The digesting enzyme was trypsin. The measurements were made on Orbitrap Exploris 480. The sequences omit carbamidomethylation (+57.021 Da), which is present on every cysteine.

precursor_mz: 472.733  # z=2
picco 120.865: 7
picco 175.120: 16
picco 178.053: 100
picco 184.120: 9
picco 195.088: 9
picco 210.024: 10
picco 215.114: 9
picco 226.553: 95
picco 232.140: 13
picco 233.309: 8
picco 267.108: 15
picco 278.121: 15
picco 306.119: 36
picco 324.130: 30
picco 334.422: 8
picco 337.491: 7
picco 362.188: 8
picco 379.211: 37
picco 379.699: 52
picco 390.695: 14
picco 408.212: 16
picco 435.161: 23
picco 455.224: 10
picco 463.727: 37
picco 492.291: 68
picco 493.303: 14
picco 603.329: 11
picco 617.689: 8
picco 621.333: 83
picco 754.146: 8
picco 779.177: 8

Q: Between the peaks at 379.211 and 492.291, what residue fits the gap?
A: Here the gap is 113.080, a match for leucine or isoleucine (L/I) with its residue mass of 113.084.

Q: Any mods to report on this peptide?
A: Negative.

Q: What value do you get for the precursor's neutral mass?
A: It is 943.451 Da, since (m/z − 1.00728) × 2 gives that value.

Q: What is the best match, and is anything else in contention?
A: EGHELFGR (confidence 99%)

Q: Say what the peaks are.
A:
175.120  y1
195.088  internal-GH
215.114  y2-NH3
232.140  y2
267.108  internal-HE
306.119  b3-H2O
324.130  b3
362.188  y3-NH3
379.211  y3
379.699  y6(2+)
408.212  y7(2+)
435.161  b4-H2O
463.727  precursor-H2O(2+)
492.291  y4
603.329  y5-H2O
621.333  y5

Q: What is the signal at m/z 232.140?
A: Peak m/z 232.140 -> y2: the last 2 residues (GR), charge 1+.